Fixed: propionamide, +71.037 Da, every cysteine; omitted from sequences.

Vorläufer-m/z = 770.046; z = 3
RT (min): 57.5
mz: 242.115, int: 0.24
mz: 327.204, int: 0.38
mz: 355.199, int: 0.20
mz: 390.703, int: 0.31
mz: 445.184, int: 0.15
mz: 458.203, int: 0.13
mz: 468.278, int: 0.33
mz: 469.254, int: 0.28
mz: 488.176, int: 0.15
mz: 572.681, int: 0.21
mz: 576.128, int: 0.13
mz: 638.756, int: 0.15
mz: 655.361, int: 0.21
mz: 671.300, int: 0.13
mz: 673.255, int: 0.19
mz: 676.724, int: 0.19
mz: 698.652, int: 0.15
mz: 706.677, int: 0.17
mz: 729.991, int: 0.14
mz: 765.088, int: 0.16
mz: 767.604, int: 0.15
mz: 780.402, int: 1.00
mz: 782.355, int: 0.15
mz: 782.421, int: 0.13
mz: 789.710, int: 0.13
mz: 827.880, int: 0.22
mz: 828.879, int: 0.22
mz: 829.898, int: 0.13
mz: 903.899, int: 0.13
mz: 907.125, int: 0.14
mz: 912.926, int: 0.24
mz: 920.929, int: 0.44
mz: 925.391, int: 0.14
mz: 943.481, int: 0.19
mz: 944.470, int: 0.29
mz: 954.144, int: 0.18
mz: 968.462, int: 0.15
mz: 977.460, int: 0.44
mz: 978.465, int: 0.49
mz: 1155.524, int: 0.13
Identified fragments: 780.402 is y7, 920.929 is y16++, 977.460 is b17++, 327.204 is a3, 468.278 is b4, 390.703 is y7++, 944.470 is b8-H2O, 469.254 is y4, 242.115 is b2, 827.880 is y15++, 355.199 is b3, 943.481 is y8, 968.462 is b17-H2O++, 1155.524 is y10-NH3
Possible peptides:
  [Formyl]-NVIIWGNHSSTQYPDVNHAK [less likely]
Neutral mass: 2307.116 Da

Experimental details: The biological material was derived from Homo sapiens. Experimental condition: material: cerebral cortex; clinical group: chronic traumatic encephalopathy; extract: sarkosyl-insoluble fraction. Protein cleavage by trypsin. The instrument used was timsTOF Pro.